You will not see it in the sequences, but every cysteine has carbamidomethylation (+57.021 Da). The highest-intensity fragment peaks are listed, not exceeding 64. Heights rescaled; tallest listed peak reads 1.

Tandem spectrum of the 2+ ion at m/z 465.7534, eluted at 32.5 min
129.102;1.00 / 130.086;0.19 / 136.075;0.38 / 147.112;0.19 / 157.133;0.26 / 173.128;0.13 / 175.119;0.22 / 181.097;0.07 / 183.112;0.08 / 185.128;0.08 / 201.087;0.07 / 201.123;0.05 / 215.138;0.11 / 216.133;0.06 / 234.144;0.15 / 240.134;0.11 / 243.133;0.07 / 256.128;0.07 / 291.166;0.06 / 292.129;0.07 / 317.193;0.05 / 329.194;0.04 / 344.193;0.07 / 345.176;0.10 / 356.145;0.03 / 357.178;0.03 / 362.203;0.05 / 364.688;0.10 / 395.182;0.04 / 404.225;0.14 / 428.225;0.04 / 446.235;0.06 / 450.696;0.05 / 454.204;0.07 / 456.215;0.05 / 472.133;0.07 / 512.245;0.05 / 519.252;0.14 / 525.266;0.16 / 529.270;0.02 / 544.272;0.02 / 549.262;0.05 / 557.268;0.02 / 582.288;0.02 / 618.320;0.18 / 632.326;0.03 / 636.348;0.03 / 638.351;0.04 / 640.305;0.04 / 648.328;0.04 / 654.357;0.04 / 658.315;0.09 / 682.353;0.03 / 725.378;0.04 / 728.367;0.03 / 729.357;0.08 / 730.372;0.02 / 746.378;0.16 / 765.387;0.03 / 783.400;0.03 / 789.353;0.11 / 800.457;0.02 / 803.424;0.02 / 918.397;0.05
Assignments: 175.119 y1+ +R; 404.225 y3+ +TQ; 519.252 y4+ +D; 618.320 y5+ +V; 746.378 y6+ +Q; 185.128 b2+ +AL; 728.367 y6-H2O+; 729.357 y6-NH3+; 364.688 y6-H2O++; 157.133 a2+
Peptide call: ALQVDTQR (high)
Modifications: none; Calculated mass: 929.4930 Da; Precursor mass error: -0.9 ppm; Matched intensity: 23%; Cleavages seen: 5 of 7; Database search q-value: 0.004; Protein: Fas-binding factor 1 (FBF1, Q8TES7); Location: 908-915; Order not fixed by the main ion series: A1-L2, T6-Q7

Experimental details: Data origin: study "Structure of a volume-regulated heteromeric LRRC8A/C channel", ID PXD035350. The study's record names Homo sapiens and Mus musculus. Digested with trypsin. The peptides were measured on Orbitrap Exploris 480.